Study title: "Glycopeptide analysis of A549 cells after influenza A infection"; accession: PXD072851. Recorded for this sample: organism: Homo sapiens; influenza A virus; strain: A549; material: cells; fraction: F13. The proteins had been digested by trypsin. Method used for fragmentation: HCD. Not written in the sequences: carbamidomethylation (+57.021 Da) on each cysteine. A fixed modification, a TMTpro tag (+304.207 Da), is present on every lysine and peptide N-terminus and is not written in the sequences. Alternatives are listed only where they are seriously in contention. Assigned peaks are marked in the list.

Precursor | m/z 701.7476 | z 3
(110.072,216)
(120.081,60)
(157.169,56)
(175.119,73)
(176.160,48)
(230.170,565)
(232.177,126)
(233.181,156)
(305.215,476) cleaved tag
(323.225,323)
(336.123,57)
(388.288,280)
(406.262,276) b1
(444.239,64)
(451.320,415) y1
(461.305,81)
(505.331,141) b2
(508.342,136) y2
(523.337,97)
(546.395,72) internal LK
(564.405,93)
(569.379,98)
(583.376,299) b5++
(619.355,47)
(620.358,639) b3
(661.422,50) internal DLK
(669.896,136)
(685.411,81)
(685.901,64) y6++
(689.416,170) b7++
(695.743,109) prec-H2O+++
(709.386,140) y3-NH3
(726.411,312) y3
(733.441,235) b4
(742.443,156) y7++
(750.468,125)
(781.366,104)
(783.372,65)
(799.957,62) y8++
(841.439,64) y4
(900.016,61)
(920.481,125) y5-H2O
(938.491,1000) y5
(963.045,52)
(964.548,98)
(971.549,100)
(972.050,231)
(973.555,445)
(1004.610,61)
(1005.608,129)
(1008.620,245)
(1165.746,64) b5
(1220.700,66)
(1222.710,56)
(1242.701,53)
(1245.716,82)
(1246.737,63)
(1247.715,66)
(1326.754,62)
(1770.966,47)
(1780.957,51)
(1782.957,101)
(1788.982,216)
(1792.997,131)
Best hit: TVDLKPDW[+31.9898]GK 90%
Molecular formula: C77[13C]21H158N16[15N]6O27
Calculated monoisotopic mass: 2102.2193 Da
Error: +0.8 ppm
Backbone bonds with an ion: 9 of 9
Order taken from the database: none